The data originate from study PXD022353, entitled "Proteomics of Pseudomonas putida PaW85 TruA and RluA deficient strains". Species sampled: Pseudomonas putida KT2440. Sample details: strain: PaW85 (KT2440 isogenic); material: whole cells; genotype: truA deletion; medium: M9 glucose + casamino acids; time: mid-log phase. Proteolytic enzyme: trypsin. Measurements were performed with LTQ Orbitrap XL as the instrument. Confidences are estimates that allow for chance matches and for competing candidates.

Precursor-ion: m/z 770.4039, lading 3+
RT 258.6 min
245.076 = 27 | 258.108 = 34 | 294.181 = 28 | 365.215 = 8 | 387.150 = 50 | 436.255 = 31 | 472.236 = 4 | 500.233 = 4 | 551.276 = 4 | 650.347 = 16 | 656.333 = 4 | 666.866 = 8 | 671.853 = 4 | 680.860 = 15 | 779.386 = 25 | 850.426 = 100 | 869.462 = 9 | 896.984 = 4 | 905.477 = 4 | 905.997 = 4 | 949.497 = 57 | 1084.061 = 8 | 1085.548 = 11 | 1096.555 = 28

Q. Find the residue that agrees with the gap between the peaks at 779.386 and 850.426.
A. Gap: 71.040 | Match: alanine (A) | Residue mass: 71.037

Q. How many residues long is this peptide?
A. Length: 21 residues.

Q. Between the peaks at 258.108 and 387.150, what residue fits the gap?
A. The residue mass of glutamate (E) is 129.043, which matches the gap of 129.042.

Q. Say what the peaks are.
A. 294.181 -> y2, 365.215 -> y3, 436.255 -> y4, 551.276 -> y5, 650.347 -> y6, 779.386 -> y7, 850.426 -> y8, 949.497 -> y9, 1096.555 -> y10, 905.477 -> y16++, 1084.061 -> y19++, 258.108 -> b3, 387.150 -> b4, 500.233 -> b5, 869.462 -> b8, 1085.548 -> b10, 680.860 -> b12++, 896.984 -> y16-NH3++, 671.853 -> b12-H2O++, 472.236 -> a5, 245.076 -> int. DE

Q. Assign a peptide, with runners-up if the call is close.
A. AADEIQKLTDKFVAEVDAAFK, probability 0.99